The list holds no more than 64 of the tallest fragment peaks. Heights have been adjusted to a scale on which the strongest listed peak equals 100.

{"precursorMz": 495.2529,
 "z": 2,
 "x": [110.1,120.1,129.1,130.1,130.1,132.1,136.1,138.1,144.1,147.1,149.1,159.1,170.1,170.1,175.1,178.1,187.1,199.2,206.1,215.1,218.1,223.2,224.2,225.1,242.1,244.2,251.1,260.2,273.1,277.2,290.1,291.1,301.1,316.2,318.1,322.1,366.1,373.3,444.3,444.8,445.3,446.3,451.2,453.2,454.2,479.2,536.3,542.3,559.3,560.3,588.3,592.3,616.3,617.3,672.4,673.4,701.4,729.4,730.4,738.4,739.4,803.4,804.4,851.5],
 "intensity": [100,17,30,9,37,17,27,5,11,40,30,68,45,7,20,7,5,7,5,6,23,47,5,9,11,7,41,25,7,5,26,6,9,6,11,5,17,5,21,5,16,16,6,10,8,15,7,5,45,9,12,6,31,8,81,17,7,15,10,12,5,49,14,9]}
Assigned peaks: 147.1 -> y1 | 444.3 -> y3 | 559.3 -> y4 | 672.4 -> y5 | 729.4 -> y6 | 318.1 -> b3 | 129.1 -> y1-H2O | 542.3 -> y4-NH3 | 290.1 -> a3 or y2-NH3 | 110.1 -> H immonium | 560.3 -> y4 13C | 673.4 -> y5 13C
Candidate: FIGLDHC[Carbamidomethyl]K
Confidence: confident, 99%
Modified residues: carbamidomethylation on C7
Theoretical neutral mass: 988.4800 Da
Precursor error: +11.3 ppm
Matched intensity: 33%
Cleavages seen: 5 of 7
Order taken from the database: F1-I2, H6-C7

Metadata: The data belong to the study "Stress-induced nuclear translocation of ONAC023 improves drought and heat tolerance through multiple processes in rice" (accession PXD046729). Material from Oryza sativa was analysed. Sample conditions: strain: Zhonghua 11 (japonica); material: seedlings; extract: anti-FLAG immunoprecipitation, in-gel trypsin digest. MS instrument: LTQ Orbitrap Velos. Expect fragment mass errors of up to 0.5 m/z.